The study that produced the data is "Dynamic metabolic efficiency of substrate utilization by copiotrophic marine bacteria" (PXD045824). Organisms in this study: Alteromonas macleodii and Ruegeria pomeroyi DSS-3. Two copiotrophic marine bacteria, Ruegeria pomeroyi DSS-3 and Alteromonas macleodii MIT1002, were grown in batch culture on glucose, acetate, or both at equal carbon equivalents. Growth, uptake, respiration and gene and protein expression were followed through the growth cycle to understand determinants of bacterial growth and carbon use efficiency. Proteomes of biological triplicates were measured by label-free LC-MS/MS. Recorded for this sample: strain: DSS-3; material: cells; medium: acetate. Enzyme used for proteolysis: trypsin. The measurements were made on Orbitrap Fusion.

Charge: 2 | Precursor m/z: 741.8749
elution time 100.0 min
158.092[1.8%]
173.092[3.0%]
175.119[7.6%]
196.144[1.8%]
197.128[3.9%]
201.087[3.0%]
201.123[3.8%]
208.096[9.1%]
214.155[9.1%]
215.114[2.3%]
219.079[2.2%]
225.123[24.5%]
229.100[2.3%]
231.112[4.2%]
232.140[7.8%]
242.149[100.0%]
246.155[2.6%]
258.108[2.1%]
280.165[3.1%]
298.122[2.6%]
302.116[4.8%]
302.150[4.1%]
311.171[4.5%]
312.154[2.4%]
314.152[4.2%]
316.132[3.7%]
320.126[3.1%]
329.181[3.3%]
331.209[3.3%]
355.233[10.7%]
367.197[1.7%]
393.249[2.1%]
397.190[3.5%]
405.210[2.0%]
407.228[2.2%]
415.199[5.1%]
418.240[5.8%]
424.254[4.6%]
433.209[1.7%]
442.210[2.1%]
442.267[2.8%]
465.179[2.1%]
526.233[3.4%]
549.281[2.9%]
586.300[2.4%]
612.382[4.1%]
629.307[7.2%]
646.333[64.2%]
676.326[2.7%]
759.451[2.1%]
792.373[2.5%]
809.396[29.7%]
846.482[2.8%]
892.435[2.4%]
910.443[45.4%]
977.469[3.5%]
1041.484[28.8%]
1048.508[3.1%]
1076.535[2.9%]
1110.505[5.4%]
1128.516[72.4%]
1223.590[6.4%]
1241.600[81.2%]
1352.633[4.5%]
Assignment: LQLSMTYPMSVGR
Estimated probability: 99%
Monoisotopic mass: 1481.7371 Da
Share of listed intensity explained: 87%
Bonds covered: 11 of 12
Protein match: Alkyl hydroperoxide reductase C (SPO3383, Q5LN29)
Residues: 141-153
Protein's organism: Ruegeria pomeroyi
Interpreted peaks: y_1-NH3 158.092, y_1 175.119, int(LS) 201.123, a_2 214.155, y_2-NH3 215.114, int(SM) 219.079, b_2-NH3 225.123, int(PM) 229.100, y_2 232.140, b_2 242.149, int(PMS-H2O) 298.122, int(SMT-H2O) 302.116, int(QLS-H2O) 311.171, int(PMS) 316.132, int(SMT) 320.126, int(QLS) 329.181, y_3 331.209, b_3 355.233, int(PMSV) 415.199, y_4 418.240, b_4-H2O 424.254, int(LSMT) 433.209, b_4 442.267, y_5 549.281, y_6-NH3 629.307, y_6 646.333, y_12-H2O++ 676.326, y_7-NH3 792.373, y_7 809.396, y_8-H2O 892.435, y_8 910.443, y_9 1041.484, y_10-H2O 1110.505, y_10 1128.516, y_11-H2O 1223.590, y_11 1241.600, y_12-NH3 1352.633